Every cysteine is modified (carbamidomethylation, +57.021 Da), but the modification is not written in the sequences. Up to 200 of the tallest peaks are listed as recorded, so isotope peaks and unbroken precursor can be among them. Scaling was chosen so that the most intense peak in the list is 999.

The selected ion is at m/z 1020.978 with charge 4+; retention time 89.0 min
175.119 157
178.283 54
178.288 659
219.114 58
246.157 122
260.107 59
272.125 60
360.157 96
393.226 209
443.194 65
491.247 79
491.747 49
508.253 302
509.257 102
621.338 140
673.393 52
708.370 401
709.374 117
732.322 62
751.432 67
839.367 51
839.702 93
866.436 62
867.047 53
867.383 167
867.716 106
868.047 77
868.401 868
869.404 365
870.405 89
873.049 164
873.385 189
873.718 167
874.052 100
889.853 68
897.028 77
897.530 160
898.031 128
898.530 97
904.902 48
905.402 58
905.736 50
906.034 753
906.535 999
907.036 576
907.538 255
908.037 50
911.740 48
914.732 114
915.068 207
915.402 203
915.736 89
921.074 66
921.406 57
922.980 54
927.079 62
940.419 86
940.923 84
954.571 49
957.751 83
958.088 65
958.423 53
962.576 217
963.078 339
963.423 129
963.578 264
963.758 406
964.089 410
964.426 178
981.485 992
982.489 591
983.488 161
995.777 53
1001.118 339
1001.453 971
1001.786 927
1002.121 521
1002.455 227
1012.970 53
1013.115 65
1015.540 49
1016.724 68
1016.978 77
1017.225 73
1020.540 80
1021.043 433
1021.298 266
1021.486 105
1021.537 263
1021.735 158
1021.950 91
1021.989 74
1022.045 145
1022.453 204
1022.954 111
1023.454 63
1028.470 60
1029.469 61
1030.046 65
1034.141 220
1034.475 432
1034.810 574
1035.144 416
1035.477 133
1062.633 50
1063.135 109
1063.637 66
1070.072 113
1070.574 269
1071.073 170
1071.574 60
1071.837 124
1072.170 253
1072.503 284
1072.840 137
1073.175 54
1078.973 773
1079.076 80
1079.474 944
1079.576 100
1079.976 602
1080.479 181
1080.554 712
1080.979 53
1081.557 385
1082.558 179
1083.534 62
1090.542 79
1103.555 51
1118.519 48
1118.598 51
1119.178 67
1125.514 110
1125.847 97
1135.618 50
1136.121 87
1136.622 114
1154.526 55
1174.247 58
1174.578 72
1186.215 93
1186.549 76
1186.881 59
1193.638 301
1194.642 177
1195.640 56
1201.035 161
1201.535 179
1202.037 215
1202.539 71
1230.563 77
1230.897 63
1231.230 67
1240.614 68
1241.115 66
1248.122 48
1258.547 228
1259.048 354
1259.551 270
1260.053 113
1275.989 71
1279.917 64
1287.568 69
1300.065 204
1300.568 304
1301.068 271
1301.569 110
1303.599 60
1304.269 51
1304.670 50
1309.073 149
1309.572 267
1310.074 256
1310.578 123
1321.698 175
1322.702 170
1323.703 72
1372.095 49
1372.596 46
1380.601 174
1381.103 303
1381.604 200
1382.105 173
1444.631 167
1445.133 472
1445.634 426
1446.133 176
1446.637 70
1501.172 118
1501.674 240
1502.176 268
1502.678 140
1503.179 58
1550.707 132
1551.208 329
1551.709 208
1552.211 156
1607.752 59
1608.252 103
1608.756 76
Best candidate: FALFDDERYAEAQHDAYNPFDTE[Methyl]QLVICSLDFAR 90%
Formula: C183H262N46O59S | Calculated monoisotopic mass: 4079.8636 Da | Protein's organism: Escherichia coli | Precursor neutral mass: 4079.883 Da
Assigned peaks:
- 981.485: y8
- 1001.453: b25^3 13C
- 1079.474: b18^2 13C
- 1001.786: b25^3 13C2
- 868.401: y7
- 1078.973: b18^2
- 1080.554: y9
- 1079.976: b18^2 13C2
- 982.489: y8 13C
- 1034.810: b26^3 13C2
- 1002.121: b25^3 13C3
- 1445.133: b24^2 13C
- 1034.475: b26^3 13C
- 1445.634: b24^2 13C2
- 1035.144: b26^3 13C3
- 708.370: y6
- 1081.557: y9 13C
- 869.404: y7 13C
- 1259.048: b21^2 13C
- 1001.118: b25^3
- 1551.208: b26^2 13C
- 1300.568: b22-18^2 13C
- 1381.103: b23^2 13C
- 508.253: y4
- 1193.638: y10
- 1072.503: b27^3 13C2
- 1301.068: b22-18^2 13C2
- 1259.551: b21^2 13C2
- 1502.176: b25^2 13C2
- 1309.572: b22^2 13C
- 1310.074: b22^2 13C2
- 1072.170: b27^3 13C
- 1501.674: b25^2 13C
- 1258.547: b21^2
- 1034.141: b26^3
- 1202.037: b20^2 13C2
- 393.226: y3
- 1551.709: b26^2 13C2
- 1300.065: b22-18^2
- 1381.604: b23^2 13C2
- 873.385: b22^3 13C
- 1080.479: b18^2 13C3
- 1082.558: y9 13C2
- 1201.535: b20^2 13C
- 1194.642: y10 13C
- 1446.133: b24^2 13C3
- 1321.698: y11
- 1380.601: b23^2
- 1382.105: b23^2 13C3
- 1322.702: y11 13C
- 873.718: b22^3 13C2
- 1444.631: b24^2
- 873.049: b22^3
- 1201.035: b20^2
- 983.488: y8 13C2
- 175.119: y1
- 1552.211: b26^2 13C3
- 1309.073: b22^2
- 621.338: y5
- 1502.678: b25^2 13C3
- 1072.840: b27^3 13C3
- 1550.707: b26^2
- 1071.837: b27^3
- 1310.578: b22^2 13C3
- 246.157: y2
- 1501.172: b25^2
- 709.374: y6 13C
- 1260.053: b21^2 13C3
- 1301.569: b22-18^2 13C3
- 509.257: y4 13C
- 874.052: b22^3 13C3
- 360.157: int PFD
- 839.702: b21^3 13C
- 870.405: y7 13C2
- 940.419: b16^2
- 940.923: b16^2 13C
- 491.247: y8^2
- 1016.978: parent-17^4 13C
- 1017.225: parent-17^4 13C2
- 1323.703: y11 13C2
- 1202.539: b20^2 13C3
- 1016.724: parent-17^4
- 732.322: int PFDTE[Methyl]Q
- 272.125: int E[Methyl]Q
- 905.402: b15^2 13C
- 219.114: b2
- 1195.640: y10 13C2
- 839.367: b21^3
- 1304.670: y11-17
- 1372.095: b23-17^2
- 491.747: y8^2 13C
- 904.902: b15^2
- 1372.596: b23-17^2 13C

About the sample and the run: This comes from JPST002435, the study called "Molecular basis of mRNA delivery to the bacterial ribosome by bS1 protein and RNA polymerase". The sample comes from Escherichia coli. Sample conditions: fraction: peptide SEC fraction 5. Proteins were digested with trypsin. Spectra were recorded on Orbitrap Fusion Lumos using HCD fragmentation.